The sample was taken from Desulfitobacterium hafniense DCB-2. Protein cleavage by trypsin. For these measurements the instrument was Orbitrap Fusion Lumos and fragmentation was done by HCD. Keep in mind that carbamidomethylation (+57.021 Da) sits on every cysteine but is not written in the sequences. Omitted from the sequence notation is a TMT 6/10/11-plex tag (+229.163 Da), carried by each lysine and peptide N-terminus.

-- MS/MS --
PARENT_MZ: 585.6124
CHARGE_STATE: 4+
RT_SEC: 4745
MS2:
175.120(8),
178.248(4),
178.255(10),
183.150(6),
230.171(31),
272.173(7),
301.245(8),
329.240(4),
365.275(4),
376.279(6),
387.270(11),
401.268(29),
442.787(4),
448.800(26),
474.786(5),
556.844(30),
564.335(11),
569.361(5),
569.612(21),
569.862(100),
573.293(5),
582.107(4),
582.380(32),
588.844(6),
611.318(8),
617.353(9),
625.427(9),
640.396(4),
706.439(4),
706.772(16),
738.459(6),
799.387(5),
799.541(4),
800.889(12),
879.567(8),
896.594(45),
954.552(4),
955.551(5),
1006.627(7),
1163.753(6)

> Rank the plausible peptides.
VKDM(ox)LN(deam)GPIPAVKPR, probability 0.98

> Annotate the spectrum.
- y1+, 175.120
- cleaved tag, 230.171
- y2+, 272.173
- a1+, 301.245
- b1+, 329.240
- b3++, 401.268
- y6++, 448.800
- b4++, 474.786
- parent-CH4SO++++, 569.612
- y9++, 582.380
- b6++, 588.844
- b7++, 617.353
- PAVK internal, 625.427
- y5+, 799.541
- y6-NH3+, 879.567
- y6+, 896.594
- y9+, 1163.753

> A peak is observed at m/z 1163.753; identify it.
The ion y9+ gives the peak at m/z 1163.753; it corresponds to the last 9 residues (GPIPAVKPR), charge 1+.

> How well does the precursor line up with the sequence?
The error is +8.1 ppm relative to the theoretical m/z of 585.6077.